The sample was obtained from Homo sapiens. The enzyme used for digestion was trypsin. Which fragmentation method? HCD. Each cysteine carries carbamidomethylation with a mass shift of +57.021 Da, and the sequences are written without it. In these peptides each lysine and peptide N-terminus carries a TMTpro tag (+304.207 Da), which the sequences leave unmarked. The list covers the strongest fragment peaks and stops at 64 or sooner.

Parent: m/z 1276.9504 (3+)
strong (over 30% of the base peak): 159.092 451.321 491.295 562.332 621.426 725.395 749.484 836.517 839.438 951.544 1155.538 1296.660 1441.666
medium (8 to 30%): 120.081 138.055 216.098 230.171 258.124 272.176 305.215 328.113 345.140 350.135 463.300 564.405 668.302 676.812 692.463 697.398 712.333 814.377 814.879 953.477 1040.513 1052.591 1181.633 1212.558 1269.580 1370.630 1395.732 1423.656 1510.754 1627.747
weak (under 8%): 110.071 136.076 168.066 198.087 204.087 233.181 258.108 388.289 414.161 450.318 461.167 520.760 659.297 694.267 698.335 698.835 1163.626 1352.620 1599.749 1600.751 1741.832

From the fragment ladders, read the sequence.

With a charge of 3+, the precursor at m/z 1276.9504 amounts to 3827.829 Da as a neutral molecule.

From a start of water plus a proton (19.018), the y ions read from the C-terminal end:
y1 451.321: +432.303 = K(+304.21)
y2 564.405: +113.084 = L/I
y3 621.426: +57.021 = G
y4 692.463: +71.037 = A
y5 749.484: +57.021 = G
y6 836.517: +87.033 = S
y7 951.544: +115.027 = D
y8 1052.591: +101.047 = T
y9 1181.633: +129.042 = E
y10 1296.660: +115.027 = D
y11 1395.732: +99.072 = V
y12 1510.754: +115.022 = D
The whole peptide (MH+) lies 2318.08 above the last y ion, matching a stretch that the mass alone does not identify

b series, read from the N-terminus, starting from a proton (1.007):
b1 491.295: +490.288 = W with the terminal +304.21
b2 562.332: +71.037 = A
b3 725.395: +163.063 = Y
b4 839.438: +114.043 = N
b5 953.477: +114.039 = N
b6 1040.513: +87.036 = S
b7 1155.538: +115.025 = D
b8 1212.558: +57.020 = G
b9 1269.580: +57.022 = G
b10 1370.630: +101.050 = T
b11 1441.666: +71.036 = A
b12 1627.747: +186.081 = W

The complement of y 1510.754 lies 691.34 from b 1627.747: a stretch that the mass alone does not identify

Sequence with mass gaps: WAYNNSDGGTAW<gap 691.34>DVDETDSGAGLK. L stands for leucine or isoleucine, which have the same mass.

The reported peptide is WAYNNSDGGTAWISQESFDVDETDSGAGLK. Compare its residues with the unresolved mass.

The gap of 691.34 is ISQESF, calculated 691.318.
Whole peptide: calculated 3827.805 Da, measured 3827.829.

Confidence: 99%
Fragment annotation: 120.081 = immonium F, 136.076 = immonium Y, 159.092 = immonium W, 198.087 = internal-SQ-H2O, 216.098 = internal-SQ, 258.108 = internal-QE, 258.124 = internal-AW, 305.215 = whole tag, 345.140 = internal-SQE, 350.135 = internal-SFD, 451.321 = y1, 463.300 = a1, 491.295 = b1, 562.332 = b2, 564.405 = y2, 621.426 = y3, 692.463 = y4, 697.398 = a3, 725.395 = b3, 749.484 = y5, 836.517 = y6, 839.438 = b4, 951.544 = y7, 953.477 = b5, 1040.513 = b6, 1052.591 = y8, 1155.538 = b7, 1163.626 = y9-H2O, 1181.633 = y9, 1212.558 = b8, 1269.580 = b9, 1296.660 = y10, 1352.620 = b10-H2O, 1370.630 = b10, 1395.732 = y11, 1423.656 = b11-H2O, 1441.666 = b11, 1510.754 = y12, 1599.749 = a12, 1600.751 = a12 13C, 1627.747 = b12